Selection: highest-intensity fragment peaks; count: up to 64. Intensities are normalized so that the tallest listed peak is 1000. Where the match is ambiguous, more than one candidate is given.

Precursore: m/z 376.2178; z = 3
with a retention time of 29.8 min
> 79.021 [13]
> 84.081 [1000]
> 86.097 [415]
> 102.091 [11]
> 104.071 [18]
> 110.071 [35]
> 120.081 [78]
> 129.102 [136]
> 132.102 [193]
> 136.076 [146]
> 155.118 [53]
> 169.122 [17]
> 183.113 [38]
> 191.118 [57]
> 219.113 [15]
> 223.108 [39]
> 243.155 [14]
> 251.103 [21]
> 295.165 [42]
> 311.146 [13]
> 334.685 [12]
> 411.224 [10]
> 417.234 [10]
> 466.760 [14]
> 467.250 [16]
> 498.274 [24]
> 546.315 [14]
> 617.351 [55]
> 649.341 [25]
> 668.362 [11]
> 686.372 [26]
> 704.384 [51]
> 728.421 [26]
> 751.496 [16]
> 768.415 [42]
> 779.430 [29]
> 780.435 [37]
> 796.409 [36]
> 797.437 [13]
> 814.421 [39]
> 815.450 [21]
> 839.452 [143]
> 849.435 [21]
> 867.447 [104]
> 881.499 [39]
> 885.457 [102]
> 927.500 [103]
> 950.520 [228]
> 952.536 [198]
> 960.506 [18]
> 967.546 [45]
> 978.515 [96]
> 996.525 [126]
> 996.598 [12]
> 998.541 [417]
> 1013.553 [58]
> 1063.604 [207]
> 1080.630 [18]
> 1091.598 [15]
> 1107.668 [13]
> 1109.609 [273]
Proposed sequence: KAFNRKSYL (likely) or KAFRNKSYL (unlikely)
More than one peptide fits the precursor and some of the fragments.
Peak assignments for the leading candidate:
imm K-NH3: 84.08
imm L/I: 86.10
imm F: 120.08
y1: 132.10
imm Y: 136.08
b2-NH3: 183.11
y2: 295.17
b8^2: 498.27
internal FNRK: 546.32
b5: 617.35
b6-NH3: 728.42
y6: 780.44
b7-NH3: 815.45
y7: 927.50
b8-NH3: 978.52
y8: 998.54

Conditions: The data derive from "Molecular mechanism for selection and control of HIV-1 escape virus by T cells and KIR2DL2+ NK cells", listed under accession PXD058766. The study covers Homo sapiens and Human immunodeficiency virus 1. HLA class I-peptide complexes immunoprecipitated with W6/32 from infected cells, acid-eluted, RP-HPLC pre-fractionated into odd/even pools; nanoLC C18 60 min gradient, Q Exactive HF-X DDA, HCD. Recorded for this sample: strain: CD4.221-C*12:02; material: B lymphoblastoid cells; treatment: HIV-1 NL4-3 PolV472A infection; genotype: virus Pol V472A mutant; time: 3 days post infection; extract: HLA class I peptides (W6/32 immunoprecipitation); fraction: odd fraction pool. Digestion enzyme: none used.